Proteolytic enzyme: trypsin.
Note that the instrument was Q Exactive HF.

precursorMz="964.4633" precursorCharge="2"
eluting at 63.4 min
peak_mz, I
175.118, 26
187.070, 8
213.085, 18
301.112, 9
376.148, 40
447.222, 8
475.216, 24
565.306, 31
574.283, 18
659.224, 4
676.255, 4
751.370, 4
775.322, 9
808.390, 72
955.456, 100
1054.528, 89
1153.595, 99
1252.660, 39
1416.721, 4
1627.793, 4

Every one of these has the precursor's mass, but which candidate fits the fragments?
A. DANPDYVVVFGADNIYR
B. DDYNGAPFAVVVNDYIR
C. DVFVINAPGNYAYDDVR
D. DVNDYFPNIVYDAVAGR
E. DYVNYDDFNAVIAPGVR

Candidate A, DANPDYVVVFGADNIYR. In terms of matched b and y ions, the counts are 13 for A, 1 for B, 1 for C, 2 for D and 1 for E.

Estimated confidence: confident, 99%
Fragment annotation: 175.12 [y1] | 565.31 [y4] | 751.37 [y6] | 808.39 [y7] | 955.46 [y8] | 1054.53 [y9] | 1153.60 [y10] | 1252.66 [y11] | 1627.79 [y14] | 187.07 [b2] | 301.11 [b3] | 676.26 [b6] | 775.32 [b7] | 659.22 [b6-NH3] | 213.09 [internal PD] | 376.15 [internal PDY] | 475.22 [internal PDYV] | 574.28 [internal PDYVV]